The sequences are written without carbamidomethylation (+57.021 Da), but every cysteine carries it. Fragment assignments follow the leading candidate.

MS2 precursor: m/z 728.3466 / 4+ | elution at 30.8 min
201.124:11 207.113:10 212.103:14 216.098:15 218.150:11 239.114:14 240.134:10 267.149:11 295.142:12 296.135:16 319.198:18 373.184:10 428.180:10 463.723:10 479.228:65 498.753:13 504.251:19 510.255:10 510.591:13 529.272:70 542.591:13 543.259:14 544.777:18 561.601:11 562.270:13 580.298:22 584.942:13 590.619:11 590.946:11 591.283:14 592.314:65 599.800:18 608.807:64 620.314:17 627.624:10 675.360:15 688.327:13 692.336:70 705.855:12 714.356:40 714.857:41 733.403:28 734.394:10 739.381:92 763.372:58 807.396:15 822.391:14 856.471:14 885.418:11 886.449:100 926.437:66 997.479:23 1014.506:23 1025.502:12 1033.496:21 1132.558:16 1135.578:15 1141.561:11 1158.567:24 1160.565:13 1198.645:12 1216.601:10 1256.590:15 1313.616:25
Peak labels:
218.150  y2
319.198  y3
479.228  y4
592.314  y5
739.381  y6
886.449  y7
1014.506  y8
1158.567  y10
599.800  b12 2+
584.942  b18 3+
1216.601  b24 2+
201.124  y2-NH3
997.479  y8-NH3
498.753  y8-H2O 2+
591.283  b12-NH3 2+
296.135  int(HTG)
Candidates:
- KHTGSGILSMAN[+0.9840]AGPNTNGSQFFICTAK (toss-up)
- KHTGSGILSMANAGPNTN[+0.9840]GSQFFICTAK (long shot)
- KHTGSGILSMANAGPN[+0.9840]TNGSQFFICTAK (long shot)
Measured neutral mass: 2909.357 Da

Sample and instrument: The sample material stems from Homo sapiens. Sample conditions: run type: fraction series; strain: Hep3B; material: cells; health: hepatocellular carcinoma; method: Q Exactive, data-dependent LC-MS/MS; fraction: fraction 13. Fragmentation technique: HCD.